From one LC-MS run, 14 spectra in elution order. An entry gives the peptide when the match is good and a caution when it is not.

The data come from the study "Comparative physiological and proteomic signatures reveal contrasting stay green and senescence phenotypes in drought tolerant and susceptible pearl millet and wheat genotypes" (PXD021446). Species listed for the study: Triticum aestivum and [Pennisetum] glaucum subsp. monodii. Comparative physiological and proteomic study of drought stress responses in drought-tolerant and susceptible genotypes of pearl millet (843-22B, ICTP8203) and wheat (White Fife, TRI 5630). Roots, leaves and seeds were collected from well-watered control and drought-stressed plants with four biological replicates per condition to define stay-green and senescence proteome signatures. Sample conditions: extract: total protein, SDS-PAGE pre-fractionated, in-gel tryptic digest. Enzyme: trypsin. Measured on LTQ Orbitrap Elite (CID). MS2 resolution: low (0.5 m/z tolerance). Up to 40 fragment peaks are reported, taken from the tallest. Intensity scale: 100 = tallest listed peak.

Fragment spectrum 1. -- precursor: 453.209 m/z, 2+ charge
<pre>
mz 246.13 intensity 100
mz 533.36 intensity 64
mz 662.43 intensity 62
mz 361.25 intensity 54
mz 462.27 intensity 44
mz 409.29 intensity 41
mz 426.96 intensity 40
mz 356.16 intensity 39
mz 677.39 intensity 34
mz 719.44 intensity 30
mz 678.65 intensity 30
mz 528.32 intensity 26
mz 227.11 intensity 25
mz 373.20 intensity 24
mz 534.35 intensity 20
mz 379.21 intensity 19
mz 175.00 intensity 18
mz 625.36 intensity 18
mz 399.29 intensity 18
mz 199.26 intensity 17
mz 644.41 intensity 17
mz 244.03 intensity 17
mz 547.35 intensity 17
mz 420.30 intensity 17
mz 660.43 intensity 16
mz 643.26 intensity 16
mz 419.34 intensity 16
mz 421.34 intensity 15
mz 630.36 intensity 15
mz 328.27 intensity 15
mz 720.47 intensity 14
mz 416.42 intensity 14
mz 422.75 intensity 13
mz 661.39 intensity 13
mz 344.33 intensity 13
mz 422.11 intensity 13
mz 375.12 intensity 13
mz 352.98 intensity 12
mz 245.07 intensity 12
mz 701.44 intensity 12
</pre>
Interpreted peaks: 246.13 (y2), 533.36 (y5), 662.43 (y6), 361.25 (y3), 462.27 (y4), 719.44 (y7), 373.20 (b3), 534.35 (y5 iso1), 175.00 (y1), 244.03 (b2), 660.43 (b6), 720.47 (y7 iso1)
Ranked matches: {"WGEATDAR": "confident"}
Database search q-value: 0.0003
Order not shown by the fragments: none

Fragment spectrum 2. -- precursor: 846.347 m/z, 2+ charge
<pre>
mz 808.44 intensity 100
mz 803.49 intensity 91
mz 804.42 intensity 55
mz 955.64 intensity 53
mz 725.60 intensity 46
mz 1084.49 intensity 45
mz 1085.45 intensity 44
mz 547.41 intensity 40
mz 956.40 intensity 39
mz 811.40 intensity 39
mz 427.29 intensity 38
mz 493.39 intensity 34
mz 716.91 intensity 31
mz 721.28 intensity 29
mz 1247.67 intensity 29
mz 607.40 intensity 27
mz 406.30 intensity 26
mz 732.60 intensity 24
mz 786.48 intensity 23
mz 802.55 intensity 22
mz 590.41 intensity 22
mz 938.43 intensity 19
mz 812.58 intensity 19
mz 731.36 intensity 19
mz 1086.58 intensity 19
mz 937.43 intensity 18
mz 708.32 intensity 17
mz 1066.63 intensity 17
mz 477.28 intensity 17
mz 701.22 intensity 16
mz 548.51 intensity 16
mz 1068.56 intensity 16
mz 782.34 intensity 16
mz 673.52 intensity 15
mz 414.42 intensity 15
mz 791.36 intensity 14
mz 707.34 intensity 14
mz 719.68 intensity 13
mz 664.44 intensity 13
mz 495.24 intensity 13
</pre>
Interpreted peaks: 808.44 (y8), 955.64 (y9), 725.60 (y13^2+), 1084.49 (y10), 427.29 (b4-H2O), 493.39 (y5), 721.28 (y7), 1247.67 (y11), 607.40 (y6), 406.30 (y4), 590.41 (b5-H2O or y6-NH3), 938.43 (y9-NH3), 937.43 (y9-H2O), 1068.56 (b9-NH3), 791.36 (y8-NH3)
Ranked matches: {"EISDYEM[Oxidation]SNNSGSSR": "confident"}
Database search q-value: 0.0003
Order not shown by the fragments: E1-I2, S3-D4, G12-R15

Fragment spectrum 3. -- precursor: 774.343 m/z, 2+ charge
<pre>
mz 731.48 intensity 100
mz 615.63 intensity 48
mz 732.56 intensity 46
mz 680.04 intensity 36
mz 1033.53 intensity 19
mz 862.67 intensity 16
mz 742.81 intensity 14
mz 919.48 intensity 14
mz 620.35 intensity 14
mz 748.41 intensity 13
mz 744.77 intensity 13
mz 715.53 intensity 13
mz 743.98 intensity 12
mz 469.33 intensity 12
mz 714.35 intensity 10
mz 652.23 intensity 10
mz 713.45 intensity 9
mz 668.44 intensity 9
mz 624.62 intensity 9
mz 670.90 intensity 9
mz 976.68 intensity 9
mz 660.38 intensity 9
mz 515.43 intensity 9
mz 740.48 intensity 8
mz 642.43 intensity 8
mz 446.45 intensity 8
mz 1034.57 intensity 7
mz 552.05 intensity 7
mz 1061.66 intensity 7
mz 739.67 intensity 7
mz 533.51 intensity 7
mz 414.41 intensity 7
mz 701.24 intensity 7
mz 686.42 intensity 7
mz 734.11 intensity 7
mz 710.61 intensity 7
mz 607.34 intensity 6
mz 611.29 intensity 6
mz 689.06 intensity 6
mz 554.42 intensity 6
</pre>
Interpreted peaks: 731.48 (y8-NH3), 615.63 (y15^2+), 732.56 (y8-NH3 iso1), 680.04 (y16^2+), 1033.53 (y13), 862.67 (y10), 919.48 (y11), 620.35 (y6), 748.41 (y8), 668.44 (b7-H2O), 976.68 (y12), 515.43 (b4 or y5-H2O), 446.45 (y4), 1034.57 (y13 iso1), 533.51 (y5), 686.42 (b7), 611.29 (b6-H2O), 554.42 (b5-H2O)
Ranked matches: {"[Acetyl]-M[Oxidation]EPVGGGGGGASSAAER": "confident"}
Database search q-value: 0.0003
Order not shown by the fragments: P3-V4, G10-A11, A14-R17

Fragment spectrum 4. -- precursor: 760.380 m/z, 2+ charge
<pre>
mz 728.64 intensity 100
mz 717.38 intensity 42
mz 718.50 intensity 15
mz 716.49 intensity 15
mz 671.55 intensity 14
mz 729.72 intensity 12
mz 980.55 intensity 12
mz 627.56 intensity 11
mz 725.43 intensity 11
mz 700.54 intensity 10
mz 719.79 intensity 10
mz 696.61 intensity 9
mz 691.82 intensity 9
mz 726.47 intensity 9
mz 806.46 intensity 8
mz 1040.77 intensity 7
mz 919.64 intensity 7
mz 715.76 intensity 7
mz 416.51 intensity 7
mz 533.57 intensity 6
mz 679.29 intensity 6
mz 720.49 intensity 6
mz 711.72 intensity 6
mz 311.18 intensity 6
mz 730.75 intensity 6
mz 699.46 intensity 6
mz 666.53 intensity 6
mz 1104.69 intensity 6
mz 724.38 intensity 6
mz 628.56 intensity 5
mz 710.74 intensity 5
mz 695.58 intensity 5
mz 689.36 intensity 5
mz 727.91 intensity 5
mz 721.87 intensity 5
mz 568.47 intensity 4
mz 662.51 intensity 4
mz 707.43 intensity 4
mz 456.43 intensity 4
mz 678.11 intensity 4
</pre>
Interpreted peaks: 696.61 (b7-H2O), 691.82 (y5), 919.64 (y7)
Ranked matches: {"[Acetyl]-ASSQANLDKM[Oxidation]QLR": "probable"}
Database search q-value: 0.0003
Order not shown by the fragments: A1-N6, L7-D8, K9-R13

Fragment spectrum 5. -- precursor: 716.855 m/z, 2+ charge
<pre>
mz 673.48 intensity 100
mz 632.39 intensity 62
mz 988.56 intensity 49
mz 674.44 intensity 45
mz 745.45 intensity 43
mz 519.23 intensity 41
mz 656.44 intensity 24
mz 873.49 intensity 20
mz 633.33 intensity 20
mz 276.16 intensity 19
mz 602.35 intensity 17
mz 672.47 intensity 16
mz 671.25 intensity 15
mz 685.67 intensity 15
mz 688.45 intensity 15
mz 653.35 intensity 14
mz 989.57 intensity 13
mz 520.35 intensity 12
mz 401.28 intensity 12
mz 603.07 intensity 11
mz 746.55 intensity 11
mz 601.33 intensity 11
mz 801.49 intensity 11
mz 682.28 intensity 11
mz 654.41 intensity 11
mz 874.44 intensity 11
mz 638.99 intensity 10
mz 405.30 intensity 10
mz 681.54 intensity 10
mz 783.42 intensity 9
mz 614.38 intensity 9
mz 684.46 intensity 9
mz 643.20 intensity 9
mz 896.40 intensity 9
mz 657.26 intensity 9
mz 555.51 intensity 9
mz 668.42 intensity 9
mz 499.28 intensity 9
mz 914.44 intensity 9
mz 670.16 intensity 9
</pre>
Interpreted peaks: 632.39 (y5), 988.56 (y8), 745.45 (y6), 519.23 (y4), 873.49 (y7), 633.33 (y5 iso1), 276.16 (y2), 602.35 (y10^2+), 671.25 (b7-NH3), 688.45 (b7), 989.57 (y8 iso1), 520.35 (y4 iso1), 746.55 (y6 iso1), 801.49 (b8), 874.44 (y7 iso1), 405.30 (y3), 783.42 (b8-H2O), 614.38 (y5-H2O), 896.40 (b9-H2O), 914.44 (b9)
Ranked matches: {"TGASQDQILNETR": "confident"}
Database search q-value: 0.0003
Order not shown by the fragments: T1-A3, S4-Q5, T12-R13

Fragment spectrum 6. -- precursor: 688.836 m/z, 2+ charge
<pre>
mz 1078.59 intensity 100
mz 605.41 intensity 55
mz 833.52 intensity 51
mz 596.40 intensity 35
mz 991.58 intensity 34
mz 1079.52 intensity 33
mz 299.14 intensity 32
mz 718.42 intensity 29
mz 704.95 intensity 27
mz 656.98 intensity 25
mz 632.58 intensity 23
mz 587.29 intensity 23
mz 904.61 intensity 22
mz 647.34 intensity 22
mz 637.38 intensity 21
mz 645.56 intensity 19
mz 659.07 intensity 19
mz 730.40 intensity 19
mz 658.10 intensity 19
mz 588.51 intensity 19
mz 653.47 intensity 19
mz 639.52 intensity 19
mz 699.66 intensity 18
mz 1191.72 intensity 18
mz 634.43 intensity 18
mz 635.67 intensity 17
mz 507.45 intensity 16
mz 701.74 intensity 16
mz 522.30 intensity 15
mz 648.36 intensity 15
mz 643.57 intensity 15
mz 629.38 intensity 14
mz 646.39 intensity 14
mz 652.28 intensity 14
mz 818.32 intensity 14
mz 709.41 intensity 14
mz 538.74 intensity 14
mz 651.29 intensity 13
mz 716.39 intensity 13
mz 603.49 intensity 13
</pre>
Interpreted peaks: 1078.59 (y10), 605.41 (y5), 833.52 (y7), 596.40 (y11^2+), 991.58 (y9), 1079.52 (y10 iso1), 299.14 (b3), 718.42 (y6), 587.29 (y5-H2O or y11-H2O^2+), 904.61 (y8), 1191.72 (y11)
Ranked matches: {"NAISSADISDEVR": "confident"}
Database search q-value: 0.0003
Order not shown by the fragments: N1-A2, S9-R13

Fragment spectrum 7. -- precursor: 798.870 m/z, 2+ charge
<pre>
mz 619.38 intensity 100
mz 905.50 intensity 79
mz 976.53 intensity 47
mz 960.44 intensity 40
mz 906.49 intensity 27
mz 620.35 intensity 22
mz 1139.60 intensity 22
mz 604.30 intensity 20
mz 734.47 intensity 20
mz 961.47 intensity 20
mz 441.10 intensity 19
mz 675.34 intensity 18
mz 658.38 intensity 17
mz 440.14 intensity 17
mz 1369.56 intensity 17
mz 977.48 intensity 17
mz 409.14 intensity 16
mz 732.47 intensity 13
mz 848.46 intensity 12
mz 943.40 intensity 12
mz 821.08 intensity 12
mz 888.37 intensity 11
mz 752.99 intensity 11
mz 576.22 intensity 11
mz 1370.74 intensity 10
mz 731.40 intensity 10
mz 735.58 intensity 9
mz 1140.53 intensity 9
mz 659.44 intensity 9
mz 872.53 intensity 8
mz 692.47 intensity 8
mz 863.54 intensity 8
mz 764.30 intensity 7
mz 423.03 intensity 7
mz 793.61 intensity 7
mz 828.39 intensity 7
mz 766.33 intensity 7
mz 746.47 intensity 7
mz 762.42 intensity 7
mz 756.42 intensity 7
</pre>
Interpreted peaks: 619.38 (y5), 905.50 (y8), 976.53 (y9), 960.44 (b9-H2O), 906.49 (y8 iso1), 620.35 (y5 iso1), 1139.60 (y10), 604.30 (b5-NH3), 734.47 (y6), 961.47 (b9-H2O iso1), 441.10 (b4-NH3), 675.34 (b6-NH3), 440.14 (b4-H2O), 1369.56 (y12), 977.48 (y9 iso1), 409.14 (y3), 848.46 (y7), 888.37 (y8-NH3), 1370.74 (y12 iso1), 731.40 (b7-H2O), 735.58 (y6 iso1), 1140.53 (y10 iso1), 692.47 (b6), 863.54 (b8)
Ranked matches: {"QVDDYAGNDPIFSR": "confident"}
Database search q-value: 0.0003
Order not shown by the fragments: Q1-V2, P10-I11, F12-R14

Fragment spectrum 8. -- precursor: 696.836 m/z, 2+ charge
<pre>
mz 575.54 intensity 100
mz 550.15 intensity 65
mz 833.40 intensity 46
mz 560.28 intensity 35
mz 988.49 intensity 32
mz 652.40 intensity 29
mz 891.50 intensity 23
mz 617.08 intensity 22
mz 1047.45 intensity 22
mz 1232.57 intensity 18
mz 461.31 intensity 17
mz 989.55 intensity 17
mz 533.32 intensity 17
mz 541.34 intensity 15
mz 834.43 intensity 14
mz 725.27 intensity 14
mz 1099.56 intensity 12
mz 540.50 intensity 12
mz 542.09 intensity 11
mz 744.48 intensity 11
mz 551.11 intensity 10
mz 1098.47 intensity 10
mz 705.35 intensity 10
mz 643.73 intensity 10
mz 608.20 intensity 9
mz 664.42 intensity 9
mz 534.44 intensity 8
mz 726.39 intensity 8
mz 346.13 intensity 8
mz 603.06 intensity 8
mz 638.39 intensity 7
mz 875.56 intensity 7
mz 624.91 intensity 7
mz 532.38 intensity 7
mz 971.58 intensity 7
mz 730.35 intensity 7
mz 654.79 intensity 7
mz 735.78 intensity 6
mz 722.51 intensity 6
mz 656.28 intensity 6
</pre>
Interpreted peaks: 833.40 (y9), 560.28 (b5), 988.49 (b10), 1047.45 (y11), 1232.57 (b12), 461.31 (b4), 989.55 (b10 iso1), 834.43 (y9 iso1), 1099.56 (b11-H2O), 346.13 (b3), 875.56 (b9), 532.38 (a5), 971.58 (b10-NH3), 656.28 (b7-H2O)
Ranked matches: {"FVVDVGGSNIEDAA": "confident"}
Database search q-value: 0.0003
Order not shown by the fragments: F1-V3, G6-N9, E11-D12

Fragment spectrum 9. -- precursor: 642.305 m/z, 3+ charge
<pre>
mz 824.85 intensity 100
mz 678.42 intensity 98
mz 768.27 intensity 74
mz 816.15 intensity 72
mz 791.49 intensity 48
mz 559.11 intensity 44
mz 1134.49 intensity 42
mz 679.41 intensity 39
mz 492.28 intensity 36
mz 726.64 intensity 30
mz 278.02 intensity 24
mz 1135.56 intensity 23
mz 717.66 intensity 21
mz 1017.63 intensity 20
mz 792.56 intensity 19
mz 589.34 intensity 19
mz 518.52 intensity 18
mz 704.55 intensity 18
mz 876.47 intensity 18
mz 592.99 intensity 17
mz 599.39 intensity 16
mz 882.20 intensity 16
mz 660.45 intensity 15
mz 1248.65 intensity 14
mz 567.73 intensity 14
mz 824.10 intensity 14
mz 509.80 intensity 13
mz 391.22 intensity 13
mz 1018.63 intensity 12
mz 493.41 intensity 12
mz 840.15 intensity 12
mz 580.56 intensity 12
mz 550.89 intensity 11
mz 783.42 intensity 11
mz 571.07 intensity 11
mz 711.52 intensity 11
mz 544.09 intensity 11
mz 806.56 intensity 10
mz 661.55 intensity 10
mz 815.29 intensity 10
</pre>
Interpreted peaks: 824.85 (y14^2+), 678.42 (y5), 768.27 (b13^2+), 791.49 (y6), 559.11 (b10-H2O^2+), 1134.49 (b10), 679.41 (y5 iso1), 492.28 (y4), 278.02 (b2), 1135.56 (b10 iso1), 717.66 (b12^2+), 792.56 (y6 iso1), 518.52 (b9^2+), 704.55 (b6), 660.45 (y5-H2O), 567.73 (b10^2+), 391.22 (y3), 493.41 (y4 iso1)
Ranked matches: {"YNPDTLDESVLWTESR": "probable"}
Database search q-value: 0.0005
Order not shown by the fragments: Y1-N2, P3-L6, D7-S9, E14-R16

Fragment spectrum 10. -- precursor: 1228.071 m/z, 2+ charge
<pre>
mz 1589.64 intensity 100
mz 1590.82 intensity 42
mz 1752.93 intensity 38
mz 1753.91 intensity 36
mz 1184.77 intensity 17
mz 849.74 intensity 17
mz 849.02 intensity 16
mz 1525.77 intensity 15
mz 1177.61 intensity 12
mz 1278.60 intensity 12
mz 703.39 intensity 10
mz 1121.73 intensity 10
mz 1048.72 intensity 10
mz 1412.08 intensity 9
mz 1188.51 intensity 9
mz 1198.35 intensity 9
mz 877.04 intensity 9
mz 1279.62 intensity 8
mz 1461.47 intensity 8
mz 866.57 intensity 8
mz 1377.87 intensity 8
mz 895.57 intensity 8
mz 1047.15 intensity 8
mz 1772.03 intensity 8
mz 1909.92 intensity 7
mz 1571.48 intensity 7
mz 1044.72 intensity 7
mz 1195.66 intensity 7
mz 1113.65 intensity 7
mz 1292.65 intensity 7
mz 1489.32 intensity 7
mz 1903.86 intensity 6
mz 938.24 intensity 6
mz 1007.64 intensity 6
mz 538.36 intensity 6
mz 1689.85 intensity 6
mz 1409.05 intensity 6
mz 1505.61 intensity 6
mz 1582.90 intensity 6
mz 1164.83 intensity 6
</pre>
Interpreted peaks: 1589.64 (y14), 1590.82 (y14 iso1), 1752.93 (y15), 1753.91 (y15 iso1), 1177.61 (b11), 1278.60 (y11), 703.39 (b7), 1121.73 (y20^2+), 877.04 (y15^2+), 1279.62 (y11 iso1), 866.57 (b8), 1377.87 (y12), 1044.72 (y9)
Ranked matches: {"NVFGEGVYPDVSM[Oxidation]TNLYYGGTR": "probable"}
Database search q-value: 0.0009
Order not shown by the fragments: N1-V2, F3-V7, P9-D10, S12-M13, T14-R22

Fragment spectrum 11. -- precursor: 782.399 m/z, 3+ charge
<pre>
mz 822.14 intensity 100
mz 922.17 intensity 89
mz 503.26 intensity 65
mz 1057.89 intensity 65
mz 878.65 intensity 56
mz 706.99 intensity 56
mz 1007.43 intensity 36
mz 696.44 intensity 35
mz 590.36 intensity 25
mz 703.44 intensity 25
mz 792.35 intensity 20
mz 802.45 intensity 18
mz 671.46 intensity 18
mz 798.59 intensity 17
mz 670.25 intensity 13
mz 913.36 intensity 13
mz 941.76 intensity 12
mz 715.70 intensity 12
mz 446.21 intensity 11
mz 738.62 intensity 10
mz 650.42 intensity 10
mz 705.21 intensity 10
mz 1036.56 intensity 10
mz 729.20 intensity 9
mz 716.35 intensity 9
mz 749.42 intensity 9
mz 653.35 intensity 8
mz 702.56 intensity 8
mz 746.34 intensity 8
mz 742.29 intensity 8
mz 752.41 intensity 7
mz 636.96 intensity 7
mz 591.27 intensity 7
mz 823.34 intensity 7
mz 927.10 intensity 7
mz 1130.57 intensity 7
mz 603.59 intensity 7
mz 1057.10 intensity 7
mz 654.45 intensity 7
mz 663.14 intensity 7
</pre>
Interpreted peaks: 822.14 (b15^2+), 922.17 (b17^2+), 503.26 (y5), 1057.89 (b20^2+), 878.65 (b16^2+), 706.99 (b13-H2O^2+), 1007.43 (b19^2+), 590.36 (y6), 703.44 (y7), 802.45 (y8), 671.46 (b12-H2O^2+), 670.25 (b6), 913.36 (b8), 715.70 (b13^2+), 446.21 (y4), 653.35 (b6-NH3), 636.96 (b11^2+), 591.27 (y6 iso1)
Ranked matches: {"IAEDLQDQTEESALVISGITGR": "probable"}
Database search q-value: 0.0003
Order not shown by the fragments: I1-Q6, D7-Q8, T9-E11, S12-A13, G21-R22

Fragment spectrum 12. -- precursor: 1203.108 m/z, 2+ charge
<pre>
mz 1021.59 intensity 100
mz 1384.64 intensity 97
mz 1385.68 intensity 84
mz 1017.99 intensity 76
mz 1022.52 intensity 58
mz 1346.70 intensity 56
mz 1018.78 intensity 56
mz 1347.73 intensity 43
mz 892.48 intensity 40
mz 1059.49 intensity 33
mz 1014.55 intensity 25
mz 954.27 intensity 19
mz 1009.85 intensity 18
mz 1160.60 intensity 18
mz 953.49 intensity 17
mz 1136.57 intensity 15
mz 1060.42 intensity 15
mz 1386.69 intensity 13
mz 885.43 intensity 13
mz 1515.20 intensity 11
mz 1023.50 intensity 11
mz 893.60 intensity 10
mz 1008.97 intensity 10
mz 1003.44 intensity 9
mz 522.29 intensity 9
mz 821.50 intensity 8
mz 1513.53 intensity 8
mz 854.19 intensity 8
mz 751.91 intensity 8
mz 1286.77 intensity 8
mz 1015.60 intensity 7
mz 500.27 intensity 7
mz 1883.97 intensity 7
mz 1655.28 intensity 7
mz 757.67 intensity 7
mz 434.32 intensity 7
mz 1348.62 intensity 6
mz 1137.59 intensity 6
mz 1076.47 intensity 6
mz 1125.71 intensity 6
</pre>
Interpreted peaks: 1021.59 (y9), 1384.64 (b13), 1385.68 (b13 iso1), 1017.99 (y18^2+), 1022.52 (y9 iso1), 1346.70 (y12), 1347.73 (y12 iso1), 892.48 (y8), 1059.49 (b10), 953.49 (y17^2+), 1136.57 (y10), 1060.42 (b10 iso1), 885.43 (b9-H2O), 893.60 (y8 iso1), 1008.97 (y18-H2O^2+), 522.29 (y4), 821.50 (y7), 1513.53 (b14), 854.19 (y15^2+), 751.91 (y13^2+), 500.27 (b5), 1883.97 (b18), 434.32 (y3-NH3)
Ranked matches: {"[Acetyl]-AAADEAQGFRPLDEASLVAYIR": "probable"}
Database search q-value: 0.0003
Order not shown by the fragments: A1-D4, A6-Q7, G8-F9, P11-L12, S16-V18, A19-R22

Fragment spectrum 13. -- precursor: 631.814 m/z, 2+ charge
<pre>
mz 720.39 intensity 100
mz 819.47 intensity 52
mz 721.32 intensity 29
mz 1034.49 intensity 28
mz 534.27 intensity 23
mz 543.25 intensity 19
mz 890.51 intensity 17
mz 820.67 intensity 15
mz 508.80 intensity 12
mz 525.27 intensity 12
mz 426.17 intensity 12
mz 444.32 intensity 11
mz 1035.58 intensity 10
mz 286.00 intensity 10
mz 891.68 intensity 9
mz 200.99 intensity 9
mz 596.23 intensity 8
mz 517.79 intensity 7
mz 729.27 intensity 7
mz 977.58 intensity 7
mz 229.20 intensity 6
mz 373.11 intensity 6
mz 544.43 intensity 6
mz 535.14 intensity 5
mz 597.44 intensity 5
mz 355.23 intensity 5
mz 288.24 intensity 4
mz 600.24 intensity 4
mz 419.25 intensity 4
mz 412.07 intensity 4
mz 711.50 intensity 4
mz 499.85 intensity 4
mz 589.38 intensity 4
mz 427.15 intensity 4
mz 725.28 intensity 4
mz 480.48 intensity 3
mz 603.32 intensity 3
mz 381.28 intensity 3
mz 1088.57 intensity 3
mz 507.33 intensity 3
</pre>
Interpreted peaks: 720.39 (y5), 819.47 (y6), 721.32 (y5 iso1), 1034.49 (y9), 534.27 (y4), 543.25 (b6), 890.51 (y7), 508.80 (y9-H2O^2+), 525.27 (b6-H2O), 426.17 (b5-H2O), 444.32 (b5), 1035.58 (y9 iso1), 286.00 (b3), 891.68 (y7 iso1), 200.99 (a2), 517.79 (y9^2+), 729.27 (b7), 977.58 (y8), 229.20 (b2), 373.11 (b4), 544.43 (b6 iso1), 535.14 (y4 iso1), 355.23 (b4-H2O), 288.24 (y2), 419.25 (y3), 711.50 (b7-H2O), 427.15 (b5-H2O iso1), 1088.57 (b10)
Ranked matches: {"DLGSAVWDMIR": "confident"}
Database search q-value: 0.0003
Order not shown by the fragments: D1-L2

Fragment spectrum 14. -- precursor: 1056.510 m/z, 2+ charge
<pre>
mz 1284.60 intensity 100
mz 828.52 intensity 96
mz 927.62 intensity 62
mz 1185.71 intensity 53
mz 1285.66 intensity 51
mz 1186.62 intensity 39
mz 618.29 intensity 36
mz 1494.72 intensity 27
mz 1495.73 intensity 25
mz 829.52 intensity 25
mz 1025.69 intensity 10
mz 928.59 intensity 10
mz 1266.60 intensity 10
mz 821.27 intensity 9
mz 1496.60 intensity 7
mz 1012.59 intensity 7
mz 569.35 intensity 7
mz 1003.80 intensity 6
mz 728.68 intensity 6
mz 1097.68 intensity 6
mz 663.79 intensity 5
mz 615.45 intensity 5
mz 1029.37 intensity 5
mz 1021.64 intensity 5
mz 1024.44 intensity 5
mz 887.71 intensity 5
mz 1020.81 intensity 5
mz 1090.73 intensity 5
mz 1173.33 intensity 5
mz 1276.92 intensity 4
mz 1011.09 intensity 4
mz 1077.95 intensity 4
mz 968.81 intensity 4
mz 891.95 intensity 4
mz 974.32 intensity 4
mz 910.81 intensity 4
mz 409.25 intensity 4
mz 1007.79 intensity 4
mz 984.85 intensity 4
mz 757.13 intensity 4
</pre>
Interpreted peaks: 1284.60 (b11), 828.52 (y8), 927.62 (y9), 1185.71 (b10), 1285.66 (b11 iso1), 1186.62 (b10 iso1), 618.29 (y6), 1494.72 (b13), 1495.73 (b13 iso1), 829.52 (y8 iso1), 928.59 (y9 iso1), 1266.60 (b11-H2O), 1029.37 (b8)
Ranked matches: {"HYFGDFFDGVVPLPTNSTV": "possible"}